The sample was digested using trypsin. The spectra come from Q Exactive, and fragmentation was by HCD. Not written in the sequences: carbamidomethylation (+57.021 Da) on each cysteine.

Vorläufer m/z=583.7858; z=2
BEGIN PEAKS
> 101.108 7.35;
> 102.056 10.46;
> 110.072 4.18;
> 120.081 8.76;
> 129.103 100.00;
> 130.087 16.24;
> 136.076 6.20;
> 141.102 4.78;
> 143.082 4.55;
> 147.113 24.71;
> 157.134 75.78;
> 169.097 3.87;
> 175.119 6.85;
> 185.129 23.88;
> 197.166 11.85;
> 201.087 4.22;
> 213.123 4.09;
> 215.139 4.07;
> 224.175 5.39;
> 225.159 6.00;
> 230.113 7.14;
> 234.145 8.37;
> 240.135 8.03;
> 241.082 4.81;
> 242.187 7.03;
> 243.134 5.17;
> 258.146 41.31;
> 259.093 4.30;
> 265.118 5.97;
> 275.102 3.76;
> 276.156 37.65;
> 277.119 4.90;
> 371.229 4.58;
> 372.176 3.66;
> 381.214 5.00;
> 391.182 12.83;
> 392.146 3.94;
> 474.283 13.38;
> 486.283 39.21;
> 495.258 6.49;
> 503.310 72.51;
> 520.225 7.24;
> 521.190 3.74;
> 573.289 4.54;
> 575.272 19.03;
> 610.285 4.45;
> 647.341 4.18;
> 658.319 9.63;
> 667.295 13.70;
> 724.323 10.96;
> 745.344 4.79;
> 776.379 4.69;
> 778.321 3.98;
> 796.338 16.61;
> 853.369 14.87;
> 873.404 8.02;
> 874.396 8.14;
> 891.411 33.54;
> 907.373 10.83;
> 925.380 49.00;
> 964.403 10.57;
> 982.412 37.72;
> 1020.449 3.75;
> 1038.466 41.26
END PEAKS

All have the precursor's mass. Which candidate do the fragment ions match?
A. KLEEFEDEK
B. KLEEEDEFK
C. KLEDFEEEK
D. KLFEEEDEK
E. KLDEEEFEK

Answer: A
Matching the b and y ions to the spectrum gives 14 for A, 8 for B, 9 for C, 12 for D and 7 for E.

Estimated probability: 90%
Matched peaks:
101.11 → a1
102.06 → imm E
120.08 → imm F
129.10 → y1-18
130.09 → y1-17
147.11 → y1
215.14 → internal-LE-28
224.18 → b2-18
225.16 → b2-17
241.08 → internal-EE-18
242.19 → b2
243.13 → internal-LE
258.15 → y2-18
259.09 → internal-EE
276.16 → y2
277.12 → internal-EF
371.23 → b3
372.18 → internal-LEE
391.18 → y3
392.15 → internal-FED
520.23 → y4
521.19 → internal-EFED
575.27 → prec-17^2+
647.34 → b5
667.30 → y5
776.38 → b6
778.32 → y6-18
796.34 → y6
873.40 → b7-18
891.41 → b7
907.37 → y7-18
925.38 → y7
1020.45 → b8
1038.47 → y8